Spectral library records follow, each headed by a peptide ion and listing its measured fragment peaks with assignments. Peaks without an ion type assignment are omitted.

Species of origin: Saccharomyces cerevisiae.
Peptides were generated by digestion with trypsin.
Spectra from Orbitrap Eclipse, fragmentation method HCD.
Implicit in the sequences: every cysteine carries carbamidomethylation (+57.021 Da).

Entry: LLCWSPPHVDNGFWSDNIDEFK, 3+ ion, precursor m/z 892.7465
159.091 0.21 immonium W, 199.180 0.44 a2, 227.175 0.17 b2, 274.121 0.08 int. LC, 294.181 0.20 y2,
319.122 0.23 int. CW-28, 347.117 0.14 int. CW, 387.206 0.31 b3, 405.214 0.06 y3-18, 423.224 0.11 y3,
434.150 0.11 int. CWS, 538.251 0.17 y4, 546.269 0.06 int. PPHVD, 660.314 0.06 b5, 765.375 0.18 y6,
880.402 0.10 y7, 911.906 0.10 y15^2, 951.434 0.07 y16-18^2, 960.429 0.14 y16^2, 967.436 0.42 y8,
1000.447 0.09 y17-17^2, 1008.956 1.00 y17^2, 1043.466 0.06 y18-18^2, 1052.471 0.36 y18^2, 1145.515 0.10 y19^2,
1153.512 0.32 y9, 1217.019 0.08 y20-17^2, 1225.525 0.20 y20^2, 1300.577 0.06 y10, 1357.600 0.08 y11,
1471.643 0.09 y12, 1523.703 0.06 b13, 1586.668 0.12 y13
Posterior probability: 99%

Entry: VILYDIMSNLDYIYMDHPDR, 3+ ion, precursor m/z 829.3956
175.118 0.11 y1, 185.164 1.00 a2, 201.122 0.14 int. DI-28, 213.159 0.83 b2, 227.175 0.11 int. IL,
229.119 0.12 int. DI, 279.096 0.15 int. YD, 326.243 0.32 b3, 387.199 0.41 y3, 392.180 0.59 int. LYD,
505.267 0.14 int. ILYD, 524.256 0.60 y4, 639.283 0.23 y5, 770.325 0.23 y6, 819.862 0.20 y13^2,
885.385 0.32 y14^2, 933.388 0.62 y7, 941.927 0.11 y15^2, 999.435 0.17 y16^2, 1046.478 0.32 y8,
1209.541 0.28 y9, 1324.559 0.53 y10, 1551.683 0.20 y12, 1638.713 0.35 y13
Posterior probability: 99%

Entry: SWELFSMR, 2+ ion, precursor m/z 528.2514
159.092 0.05 immonium W, 175.118 0.06 y1, 215.139 0.02 int. EL-28, 243.131 0.02 int. EL, 246.123 0.53 a2,
256.107 0.02 b2-18, 274.118 0.44 b2, 316.129 0.02 int. WE, 376.162 0.03 y3-17, 393.191 0.10 y3,
403.161 0.09 b3, 540.259 0.28 y4, 653.342 0.48 y5, 764.373 0.08 y6-18, 782.384 1.00 y6,
968.458 0.02 y7
Posterior probability: 99%